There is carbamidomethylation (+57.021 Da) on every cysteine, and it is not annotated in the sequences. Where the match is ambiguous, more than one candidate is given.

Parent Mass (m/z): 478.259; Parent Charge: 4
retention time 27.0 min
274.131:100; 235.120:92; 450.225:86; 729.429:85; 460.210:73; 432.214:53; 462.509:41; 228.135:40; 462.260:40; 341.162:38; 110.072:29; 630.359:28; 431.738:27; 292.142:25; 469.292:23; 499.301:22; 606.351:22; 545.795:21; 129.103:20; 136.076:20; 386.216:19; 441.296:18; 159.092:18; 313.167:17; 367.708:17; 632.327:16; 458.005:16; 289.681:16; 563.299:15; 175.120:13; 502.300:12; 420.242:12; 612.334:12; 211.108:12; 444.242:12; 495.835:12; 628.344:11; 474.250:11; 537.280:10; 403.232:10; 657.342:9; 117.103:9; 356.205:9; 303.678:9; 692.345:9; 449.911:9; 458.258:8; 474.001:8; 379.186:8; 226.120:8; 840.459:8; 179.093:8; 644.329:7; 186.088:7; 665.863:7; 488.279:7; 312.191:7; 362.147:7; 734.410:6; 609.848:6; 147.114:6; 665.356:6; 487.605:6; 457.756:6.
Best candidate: RAQIHQQIDKELQM(+15.99)R
How sure: almost certain
Runners-up: n/a
Mods: oxidation on M14
Molecular formula: C79H136N28O25S
Theoretical neutral mass: 1908.9952 Da
Bond coverage: 11 of 14
Protein: Rhophilin-1 (RHPN1, Q8TCX5)
Location: 37-51
Organism: Homo sapiens
Measured neutral mass: 1909.007 Da
Labelled peaks:
- Imm-H, 110.072
- y1, 175.120
- b5 2+, 303.678
- b3, 356.205
- b6 2+, 367.708
- y3-CH4SO, 386.216
- b7 2+, 431.738
- a4, 441.296
- b11 3+, 449.911
- parent-CH4SO 4+, 462.260
- parent-CH4SO 4+ M+1, 462.509
- b4, 469.292
- parent-NH3 4+, 474.001
- parent-NH3 4+ M+1, 474.250
- b12 3+, 487.605
- b8 2+, 488.279
- y4-CH4SO, 499.301
- b9-NH3 2+, 537.280
- b9 2+, 545.795
- y4, 563.299
- b5, 606.351
- b10 2+, 609.848
- y5-CH4SO, 628.344
- y10-NH3 2+, 644.329
- b11-H2O 2+, 665.356
- b11-H2O 2+ M+1, 665.863
- y5, 692.345
- b6, 734.410

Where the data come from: Sample from Homo sapiens. The sample was digested using trypsin. Fragmentation was carried out by HCD.